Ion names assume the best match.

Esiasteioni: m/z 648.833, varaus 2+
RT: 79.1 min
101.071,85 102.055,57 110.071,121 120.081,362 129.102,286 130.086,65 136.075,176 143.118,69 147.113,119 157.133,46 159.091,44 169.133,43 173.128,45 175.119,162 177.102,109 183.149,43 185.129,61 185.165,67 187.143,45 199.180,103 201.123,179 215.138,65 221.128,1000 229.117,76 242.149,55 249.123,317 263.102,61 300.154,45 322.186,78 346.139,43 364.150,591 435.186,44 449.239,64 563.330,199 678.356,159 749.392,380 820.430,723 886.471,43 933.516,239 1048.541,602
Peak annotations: 175.119 y1 +R; 322.186 y2 +F; 563.330 y4 +QI; 678.356 y5 +D; 749.392 y6 +A; 820.430 y7 +A; 933.516 y8 +I; 1048.541 y9 +D; 249.123 b2 +TF; 364.150 b3 +D; 346.139 b3-H2O; 221.128 a2; 157.133 IA-CO internal; 185.129 IA internal; 201.123 DI-CO internal; 229.117 DI internal; 242.149 QI internal; 263.102 FD internal; 300.154 DIA internal; 101.071 Q immonium; 120.081 F immonium
Best candidate: TFDIAADQIFR (0.99)
Molecular formula: C59H89N15O18
Monoisotopic mass: 1295.6510 Da
Cleavages seen: 8 of 10
From protein: Cytochrome b-c1 complex subunit 9 (100116708, A0A7M7QTG3)

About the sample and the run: Species of origin: Nasonia vitripennis. Enzyme: trypsin. Which instrument? Q Exactive HF.